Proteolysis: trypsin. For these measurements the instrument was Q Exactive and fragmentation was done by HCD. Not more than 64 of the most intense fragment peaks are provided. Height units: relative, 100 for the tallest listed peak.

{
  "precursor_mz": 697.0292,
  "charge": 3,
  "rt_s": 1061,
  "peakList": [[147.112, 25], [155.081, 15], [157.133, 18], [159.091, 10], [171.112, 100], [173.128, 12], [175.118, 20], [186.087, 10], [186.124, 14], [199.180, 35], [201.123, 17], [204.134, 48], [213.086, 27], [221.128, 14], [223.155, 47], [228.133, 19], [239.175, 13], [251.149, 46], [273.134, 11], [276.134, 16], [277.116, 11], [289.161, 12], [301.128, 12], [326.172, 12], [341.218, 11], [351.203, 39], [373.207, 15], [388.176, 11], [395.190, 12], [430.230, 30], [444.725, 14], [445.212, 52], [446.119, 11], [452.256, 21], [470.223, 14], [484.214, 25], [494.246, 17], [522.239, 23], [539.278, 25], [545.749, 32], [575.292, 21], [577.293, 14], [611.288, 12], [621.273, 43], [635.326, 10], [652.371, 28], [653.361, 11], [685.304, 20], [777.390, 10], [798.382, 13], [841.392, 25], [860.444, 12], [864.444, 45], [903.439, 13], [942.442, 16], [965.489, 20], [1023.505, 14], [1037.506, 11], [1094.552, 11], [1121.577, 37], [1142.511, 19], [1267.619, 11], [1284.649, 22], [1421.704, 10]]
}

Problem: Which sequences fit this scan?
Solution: VALGGAQAHYGVTPDLSTFGK
Match confidence: 99%

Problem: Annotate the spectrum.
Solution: 147.11 y1; 171.11 b2; 186.09 internal GGA; 186.12 y2-H2O; 204.13 y2; 228.13 internal LGG; 326.17 internal PDL; 341.22 b4; 351.20 y3; 452.26 y4; 539.28 y5; 652.37 y6; 864.44 y8; 903.44 y18++; 965.49 y9; 1121.58 y11; 1267.62 y12-NH3; 1284.65 y12; 1421.70 y13

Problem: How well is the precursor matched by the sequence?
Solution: Theoretical m/z 697.0286; mass error +0.8 ppm.

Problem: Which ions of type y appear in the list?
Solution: y1, y2, y3, y4, y5, y6, y8, y9, y11, y12, y13 and y18.

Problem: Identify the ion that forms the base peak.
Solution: The peak at m/z 171.112 is b2: the first 2 residues (VA), charge 1+.

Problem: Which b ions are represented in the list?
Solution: b2 and b4.